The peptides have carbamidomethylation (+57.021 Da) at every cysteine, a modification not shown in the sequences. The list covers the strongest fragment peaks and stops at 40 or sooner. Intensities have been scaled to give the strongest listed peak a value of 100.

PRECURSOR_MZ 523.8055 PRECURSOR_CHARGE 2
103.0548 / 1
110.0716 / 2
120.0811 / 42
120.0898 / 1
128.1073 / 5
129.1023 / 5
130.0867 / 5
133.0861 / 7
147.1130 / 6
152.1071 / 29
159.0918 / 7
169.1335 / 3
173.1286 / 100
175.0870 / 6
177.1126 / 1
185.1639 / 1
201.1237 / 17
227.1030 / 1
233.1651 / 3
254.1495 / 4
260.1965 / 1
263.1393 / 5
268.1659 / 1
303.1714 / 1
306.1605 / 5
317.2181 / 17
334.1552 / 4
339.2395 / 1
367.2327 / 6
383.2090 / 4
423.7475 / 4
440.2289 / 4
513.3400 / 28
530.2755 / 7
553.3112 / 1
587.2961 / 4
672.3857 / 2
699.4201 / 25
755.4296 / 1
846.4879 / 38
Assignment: SLFWK[Crotonyl]GLK
Probability: 90%
Lower-ranked matches: none
PTMs: crotonylation on K5
Chemical formula: C53H79N11O11
Monoisotopic mass: 1045.5961 Da
Explained intensity: 82%
Backbone bonds with an ion: 6 of 7
Species: Escherichia coli
Peptide ends: one end was not made by the enzyme
Residues whose order the peaks leave open: S1-L2
Explained peaks: y(1) 147.1130; y(2) 260.1965; y(3) 317.2181; y(4) 513.3400; y(5) 699.4201; y(6) 846.4879; y(6)(2+) 423.7475; b(2) 201.1237; y(1)-H2O 129.1023; y(1)-NH3 130.0867; a(2) 173.1286; int K[Crotonyl]G 254.1495; int FW-CO 306.1605; int FW 334.1552; int K[Crotonyl]GL 367.2327; int WK[Crotonyl] 383.2090; int WK[Crotonyl]G 440.2289; int FWK[Crotonyl] 530.2755; int WK[Crotonyl]GL 553.3112; int FWK[Crotonyl]G 587.2961; F immonium 120.0811; W immonium 159.0918

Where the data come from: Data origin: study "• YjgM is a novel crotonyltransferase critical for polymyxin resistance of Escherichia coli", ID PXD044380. Sample: Escherichia coli. Sample details: material: whole-cell protein; genotype: wild type; extract: crotonyl-lysine peptide enrichment. Proteolytic enzyme: trypsin. Note that the data were acquired on Q Exactive with HCD fragmentation.